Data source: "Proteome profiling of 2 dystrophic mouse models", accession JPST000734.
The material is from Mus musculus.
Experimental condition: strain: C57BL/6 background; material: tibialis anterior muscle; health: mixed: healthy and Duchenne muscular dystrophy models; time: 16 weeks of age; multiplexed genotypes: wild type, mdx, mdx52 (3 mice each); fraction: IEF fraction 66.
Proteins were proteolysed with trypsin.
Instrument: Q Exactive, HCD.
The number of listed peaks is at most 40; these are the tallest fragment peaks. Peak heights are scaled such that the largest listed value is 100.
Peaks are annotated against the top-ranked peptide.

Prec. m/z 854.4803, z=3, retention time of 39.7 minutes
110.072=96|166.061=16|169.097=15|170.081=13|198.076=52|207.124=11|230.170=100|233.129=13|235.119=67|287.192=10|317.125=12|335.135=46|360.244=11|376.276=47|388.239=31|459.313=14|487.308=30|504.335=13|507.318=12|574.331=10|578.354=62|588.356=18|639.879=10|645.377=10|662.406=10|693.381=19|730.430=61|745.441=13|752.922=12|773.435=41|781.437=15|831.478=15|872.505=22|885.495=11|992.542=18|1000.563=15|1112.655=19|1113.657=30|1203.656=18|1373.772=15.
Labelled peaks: {"y1 +K(tmt)": 376.276, "y2 +M": 507.318, "y3 +A": 578.354, "y4 +D": 693.381, "y7++ +EK(tmt)V": 639.879, "y9++ +PE": 752.922, "y10++ +G": 781.437, "b1 +(tmt)-G": 287.192, "b2 +T": 388.239, "b3 +V": 487.308, "b4 +T": 588.356, "b5 +G": 645.377, "b6 +Q": 773.435, "b7 +V": 872.505, "b8 +Q": 1000.563, "b13++": 885.495, "b15++ +VD": 992.542, "a2": 360.244, "a3": 459.313, "a6": 745.441, "whole tag": 230.170}
Match: (tmt)-GTVTGQVQGPEEK(tmt)VDAMK(tmt), probability 99%
Mods: a TMT 6/10/11-plex tag on the N-terminus, a TMT 6/10/11-plex tag on K13 and a TMT 6/10/11-plex tag on K18; Molecular formula: C102[13C]12H192N25[15N]3O35S; Monoisotopic mass: 2560.4139 Da; Precursor error: +2.0 ppm; Bonds covered: 15 of 17; Taxon: Mus musculus; Observed mass: 2560.419 Da; Residues whose order the peaks leave open: P10-E11, E12-K13